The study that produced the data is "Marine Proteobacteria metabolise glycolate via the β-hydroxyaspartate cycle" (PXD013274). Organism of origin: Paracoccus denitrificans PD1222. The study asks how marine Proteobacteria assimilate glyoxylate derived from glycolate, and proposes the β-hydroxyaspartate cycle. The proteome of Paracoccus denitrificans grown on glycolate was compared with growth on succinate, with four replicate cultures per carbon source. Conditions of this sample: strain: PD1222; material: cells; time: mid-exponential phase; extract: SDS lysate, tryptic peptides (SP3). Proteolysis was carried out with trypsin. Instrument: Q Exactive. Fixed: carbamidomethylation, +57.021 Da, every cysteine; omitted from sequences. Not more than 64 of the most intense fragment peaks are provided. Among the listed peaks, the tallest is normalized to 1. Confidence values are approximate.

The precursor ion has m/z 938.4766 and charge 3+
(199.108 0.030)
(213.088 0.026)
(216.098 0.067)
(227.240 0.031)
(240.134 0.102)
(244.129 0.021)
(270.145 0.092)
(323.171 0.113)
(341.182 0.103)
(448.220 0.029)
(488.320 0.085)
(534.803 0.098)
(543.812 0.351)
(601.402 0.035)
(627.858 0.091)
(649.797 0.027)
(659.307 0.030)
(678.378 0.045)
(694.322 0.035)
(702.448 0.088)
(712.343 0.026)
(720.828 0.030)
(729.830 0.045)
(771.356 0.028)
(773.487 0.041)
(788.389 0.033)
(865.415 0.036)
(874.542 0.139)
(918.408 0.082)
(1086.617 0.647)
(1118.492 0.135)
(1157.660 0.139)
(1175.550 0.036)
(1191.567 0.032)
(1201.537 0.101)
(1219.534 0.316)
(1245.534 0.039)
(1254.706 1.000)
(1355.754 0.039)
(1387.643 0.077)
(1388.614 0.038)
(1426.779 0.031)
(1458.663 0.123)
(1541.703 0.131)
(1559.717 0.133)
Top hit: AATGFAFDHAETPAATPAPDTATLSLLR, secure, 99%
Modifications: none; Formula: C125H193N33O41; Calculated mass: 2812.4032 Da; Bond coverage: 15 of 27; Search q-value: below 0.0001; Taxon: Paracoccus denitrificans
Labelled peaks:
199.108,int TP
213.088,int PD
240.134,int PAA
244.129,b3+
270.145,int TPA
341.182,int TPAA
448.220,b5+
488.320,y4+
534.803,y10-H2O++
543.812,y10++
601.402,y5+
627.858,y12++
649.797,b13-H2O++
678.378,y13++
694.322,b14++
702.448,y6+
720.828,b15-H2O++
729.830,b15++
771.356,b16-H2O++
773.487,y7+
874.542,y8+
918.408,b9+
1086.617,y10+
1118.492,b11+
1157.660,y11+
1201.537,b12-H2O+
1219.534,b12+
1254.706,y12+
1355.754,y13+
1387.643,b14+
1426.779,y14+
1458.663,b15+
1541.703,b16-H2O+
1559.717,b16+